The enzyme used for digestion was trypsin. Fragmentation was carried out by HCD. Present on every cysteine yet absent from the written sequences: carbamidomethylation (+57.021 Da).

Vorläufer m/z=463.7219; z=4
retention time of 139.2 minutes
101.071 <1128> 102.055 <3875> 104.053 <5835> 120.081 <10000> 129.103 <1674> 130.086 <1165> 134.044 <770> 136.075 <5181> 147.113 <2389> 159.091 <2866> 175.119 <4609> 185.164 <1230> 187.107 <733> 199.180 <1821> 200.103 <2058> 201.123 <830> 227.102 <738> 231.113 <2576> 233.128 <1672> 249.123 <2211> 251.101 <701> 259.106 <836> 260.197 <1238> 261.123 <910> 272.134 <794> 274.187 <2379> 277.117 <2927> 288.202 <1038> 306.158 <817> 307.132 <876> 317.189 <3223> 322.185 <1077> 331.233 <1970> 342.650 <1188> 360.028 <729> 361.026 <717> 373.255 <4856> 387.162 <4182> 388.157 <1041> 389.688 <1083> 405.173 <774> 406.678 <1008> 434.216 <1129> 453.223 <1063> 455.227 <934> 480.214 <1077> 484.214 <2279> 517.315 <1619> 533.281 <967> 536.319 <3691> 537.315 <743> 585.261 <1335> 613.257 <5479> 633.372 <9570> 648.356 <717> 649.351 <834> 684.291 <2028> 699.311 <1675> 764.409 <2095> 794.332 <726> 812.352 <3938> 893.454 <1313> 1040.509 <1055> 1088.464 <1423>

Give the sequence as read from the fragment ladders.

Precursor at m/z 463.7219 and 4+, hence neutral mass 1850.858 Da.

y ions in order from the C-terminus, measured from water plus a proton (19.018):
y1 175.119: +156.101 = R
y2 274.187: +99.068 = V
y3 373.255: +99.068 = V
y4 536.319: +163.064 = Y
y5 633.372: +97.053 = P
y6 764.409: +131.037 = M
y7 893.454: +129.045 = E
Interval from the last y ion to the full peptide (MH+): 958.41 = a gap, not read here

b ladder, read from the N-terminal end, beginning with a proton (1.007):
b2 272.134: +271.127 = perhaps D + R (order unknown)
b3 387.162: +115.028 = D
b4 484.214: +97.052 = P
b5 613.257: +129.043 = E
b6 684.291: +71.034 = A
b7 812.352: +128.061 = Q
b9 1088.464: +276.112 = perhaps E + F (order unknown)

Between the cleavages of b 812.352 and y 893.454, by the precursor mass: 147.07 = F

So far the sequence reads (271.127 Da)DPEAQFEMPYVVR, with masses in place of the unread parts.

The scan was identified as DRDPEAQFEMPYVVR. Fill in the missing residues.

DR accounts for the 271.127 gap (calc. 271.128).
The peptide's calculated mass is 1850.862 Da.

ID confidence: almost certain
Assignments:
120.081,imm. F
633.372,y5
104.053,imm. M
613.257,b5
136.075,imm. Y
373.255,y3
175.119,y1
387.162,b3
812.352,b7
102.055,imm. E
536.319,y4
317.189,y5^2
277.117,FE internal
274.187,y2
484.214,b4
249.123,FE-CO internal
764.409,y6
200.103,AQ internal
684.291,b6
233.128,PY-CO internal
1088.464,b9
585.261,a5
893.454,y7
342.650,b6^2
101.071,imm. Q
480.214,b8^2
406.678,b7^2
261.123,PY internal
307.132,b5^2
259.106,FE-H2O internal
272.134,b2
405.173,QFE internal
227.102,PE internal